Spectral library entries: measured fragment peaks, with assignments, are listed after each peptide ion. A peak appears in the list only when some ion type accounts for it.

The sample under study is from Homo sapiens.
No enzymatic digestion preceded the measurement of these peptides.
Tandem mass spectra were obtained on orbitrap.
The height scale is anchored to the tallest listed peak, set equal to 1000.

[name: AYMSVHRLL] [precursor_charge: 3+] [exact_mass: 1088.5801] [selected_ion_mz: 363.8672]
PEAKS
<86.097, 472> "Imm-L/I"
<104.053, 186> "Imm-M"
<110.072, 227> "Imm-H"
<132.102, 79> "y1"
<136.076, 1000> "Imm-Y"
<191.085, 61> "internal MS-28"
<201.069, 31> "internal MS-18"
<207.112, 337> "a2"
<219.079, 57> "internal MS"
<235.108, 28> "b2"
<245.186, 18> "y2"
<267.116, 144> "internal YM-28"
<295.110, 27> "internal YM"
<324.166, 18> "internal SVH"
<401.288, 99> "y3"
<480.266, 37> "internal SVHR"
<538.346, 523> "y4"
<637.414, 289> "y5"
<706.437, 37> "y6-18"
<724.446, 562> "y6"
<855.483, 215> "y7"
<1089.589, 161> "p"
Est. probability: 0.99